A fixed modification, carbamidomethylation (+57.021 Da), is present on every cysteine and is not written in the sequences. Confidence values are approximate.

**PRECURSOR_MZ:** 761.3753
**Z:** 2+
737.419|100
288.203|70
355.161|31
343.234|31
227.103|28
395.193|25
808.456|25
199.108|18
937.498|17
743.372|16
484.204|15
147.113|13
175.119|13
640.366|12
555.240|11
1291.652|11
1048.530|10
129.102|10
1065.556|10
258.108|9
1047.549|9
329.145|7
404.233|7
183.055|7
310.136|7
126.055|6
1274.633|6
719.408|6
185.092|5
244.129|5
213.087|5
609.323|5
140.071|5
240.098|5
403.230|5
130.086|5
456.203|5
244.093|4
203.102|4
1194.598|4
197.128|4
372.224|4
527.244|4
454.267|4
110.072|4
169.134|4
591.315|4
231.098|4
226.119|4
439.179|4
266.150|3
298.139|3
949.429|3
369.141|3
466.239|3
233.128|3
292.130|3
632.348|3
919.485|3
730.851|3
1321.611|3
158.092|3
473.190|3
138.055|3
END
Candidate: ETPEQEAPPAEPVK
Chance of being right: 99%
Lower-ranked matches: none close
Theoretical neutral mass: 1520.7359 Da
Share of listed intensity explained: 70%
Bond coverage: 9 of 13
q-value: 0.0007
Precursor neutral mass: 1520.736 Da
Labelled peaks:
- 129.102: y1-H2O
- 130.086: y1-NH3
- 147.113: y1
- 169.134: int. PV-CO
- 197.128: int. PV
- 199.108: int. TP
- 203.102: a2
- 213.087: b2-H2O
- 227.103: int. PE
- 231.098: b2
- 240.098: int. EQ-H2O
- 258.108: int. EQ
- 266.150: int. APP
- 298.139: int. EAP
- 310.136: b3-H2O
- 329.145: int. QEA
- 343.234: y3
- 355.161: int. PEQ
- 395.193: int. EAPP
- 439.179: b4-H2O
- 454.267: y4-H2O
- 484.204: int. PEQE
- 555.240: int. PEQEA
- 591.315: int. PPAEPV
- 640.366: y6
- 719.408: y7-H2O
- 737.419: y7
- 808.456: y8
- 919.485: y9-H2O
- 937.498: y9
- 1047.549: y10-H2O
- 1048.530: y10-NH3
- 1065.556: y10
- 1194.598: y11
- 1274.633: y12-NH3
- 1291.652: y12

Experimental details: The study covers Spodoptera frugiperda and Trichoplusia ni. Conditions of this sample: strain: Sf21; material: cells; extract: tryptic peptides, high pH reversed-phase prefractionated; method: MaxQuant Andromeda peak list, HCD FTMS. Digestion was done with trypsin. Charge deconvolution was applied to those fragments whose charge was readable.